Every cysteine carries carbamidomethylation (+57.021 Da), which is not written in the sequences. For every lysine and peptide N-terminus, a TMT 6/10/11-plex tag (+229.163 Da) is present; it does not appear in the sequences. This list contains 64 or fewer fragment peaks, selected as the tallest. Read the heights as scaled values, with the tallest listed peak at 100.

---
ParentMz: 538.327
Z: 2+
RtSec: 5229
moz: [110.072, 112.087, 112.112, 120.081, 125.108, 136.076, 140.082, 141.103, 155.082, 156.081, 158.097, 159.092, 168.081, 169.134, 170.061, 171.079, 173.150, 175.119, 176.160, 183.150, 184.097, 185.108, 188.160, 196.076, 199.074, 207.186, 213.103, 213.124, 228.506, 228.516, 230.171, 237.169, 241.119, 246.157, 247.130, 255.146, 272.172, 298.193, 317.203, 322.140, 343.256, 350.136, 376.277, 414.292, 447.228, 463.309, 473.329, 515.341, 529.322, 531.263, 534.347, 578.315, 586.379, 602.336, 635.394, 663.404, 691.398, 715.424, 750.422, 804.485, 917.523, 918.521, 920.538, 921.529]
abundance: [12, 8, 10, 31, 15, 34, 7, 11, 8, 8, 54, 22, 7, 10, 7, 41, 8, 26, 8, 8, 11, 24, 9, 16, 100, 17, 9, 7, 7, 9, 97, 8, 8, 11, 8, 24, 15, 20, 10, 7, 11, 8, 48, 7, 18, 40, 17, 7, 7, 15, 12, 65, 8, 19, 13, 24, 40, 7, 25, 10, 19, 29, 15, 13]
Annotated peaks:
mz,ion
175.119,y1 +R
272.172,y2 +P
317.203,b1 +S
578.315,b3 +FN
691.398,b4 +I
804.485,b5 +L
255.146,y2-NH3
663.404,a4
529.322,precursor-H2O²⁺
112.087,immonium R-NH3
120.081,immonium F
230.171,intact tag
Candidate: SFNILPR
Match confidence: 0.95
PTMs: only the fixed ones
Monoisotopic mass: 1074.6389 Da
Backbone bonds with an ion: 5 of 6
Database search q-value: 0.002
Protein match: Sterol esterase TGL1 (TGL1, P34163)
Protein's organism: Saccharomyces cerevisiae
Order not shown by the fragments: F2-N3

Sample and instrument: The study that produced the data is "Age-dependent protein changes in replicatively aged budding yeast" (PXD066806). The sample was sourced from Saccharomyces cerevisiae. Digestion: trypsin. MS/MS acquired on Q Exactive.